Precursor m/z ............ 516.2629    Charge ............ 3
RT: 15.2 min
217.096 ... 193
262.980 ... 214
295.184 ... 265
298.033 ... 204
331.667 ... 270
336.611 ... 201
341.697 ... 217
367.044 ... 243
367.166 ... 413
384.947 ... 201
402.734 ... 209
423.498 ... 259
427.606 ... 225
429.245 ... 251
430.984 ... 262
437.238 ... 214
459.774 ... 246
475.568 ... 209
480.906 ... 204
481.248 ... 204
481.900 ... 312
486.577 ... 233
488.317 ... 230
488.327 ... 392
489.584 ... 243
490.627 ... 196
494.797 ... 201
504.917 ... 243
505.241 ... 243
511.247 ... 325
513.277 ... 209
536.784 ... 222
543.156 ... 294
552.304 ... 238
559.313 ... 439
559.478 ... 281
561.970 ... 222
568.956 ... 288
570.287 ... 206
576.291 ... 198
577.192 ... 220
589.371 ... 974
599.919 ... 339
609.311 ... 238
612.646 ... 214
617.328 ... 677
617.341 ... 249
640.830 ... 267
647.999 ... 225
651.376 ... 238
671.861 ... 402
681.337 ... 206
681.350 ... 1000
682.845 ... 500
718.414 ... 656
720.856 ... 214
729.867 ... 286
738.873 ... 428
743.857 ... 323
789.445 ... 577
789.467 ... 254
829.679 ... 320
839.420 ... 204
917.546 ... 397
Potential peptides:
* ANEDEAKAETIRSL: confident
Monoisotopic mass: 1545.7635 Da; Neutral mass: 1545.767 Da
What each peak is: {"y_4": 488.317, "y_5": 589.371, "y_5++": 295.184, "y_6": 718.414, "y_7": 789.445, "y_8": 917.546, "y_9++": 494.797, "y_10++": 559.313, "y_12++": 681.350, "y_13-NH3++": 729.867}

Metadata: The sample was taken from Mus musculus. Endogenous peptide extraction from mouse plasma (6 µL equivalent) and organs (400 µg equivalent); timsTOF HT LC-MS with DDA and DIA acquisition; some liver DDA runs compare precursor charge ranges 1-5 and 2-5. Sample conditions: material: hippocampus; extract: endogenous peptide extract. Peptides analyzed as is, no protease digest. MS/MS acquired on timsTOF HT.